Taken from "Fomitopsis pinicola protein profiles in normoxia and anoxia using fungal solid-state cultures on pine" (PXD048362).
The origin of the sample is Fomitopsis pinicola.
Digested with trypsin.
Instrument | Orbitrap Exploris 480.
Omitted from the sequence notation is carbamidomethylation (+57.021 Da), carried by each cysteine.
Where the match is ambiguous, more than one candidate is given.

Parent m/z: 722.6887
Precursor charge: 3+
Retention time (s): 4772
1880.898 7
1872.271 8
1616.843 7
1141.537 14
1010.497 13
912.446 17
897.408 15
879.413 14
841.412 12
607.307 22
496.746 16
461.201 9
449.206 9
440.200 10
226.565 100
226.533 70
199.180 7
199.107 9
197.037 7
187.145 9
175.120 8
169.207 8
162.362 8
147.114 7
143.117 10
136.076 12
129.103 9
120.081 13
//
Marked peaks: 607.307 = y5; 912.446 = y8; 496.746 = b9-H2O++; 897.408 = b8; 1141.537 = b10; 120.081 = F immonium; 1010.497 = b9; 841.412 = y7; 440.200 = b8-H2O++; 129.103 = y1-H2O; 461.201 = int(PTFD); 449.206 = b8++; 147.114 = y1
Candidate sequences: {"RPNDPTESIMIASFPTFDK": "90%"}
Mods: none; Elemental formula: C96H148N24O31S; Monoisotopic mass: 2165.0463 Da; Precursor error: -0.9 ppm; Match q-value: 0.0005; From protein: valine--tRNA ligase (FOMPIDRAFT_1153714, S8DM94); Neutral mass: 2165.044 Da; Order not shown by the fragments: R1-S8, S13-F14, P15-D18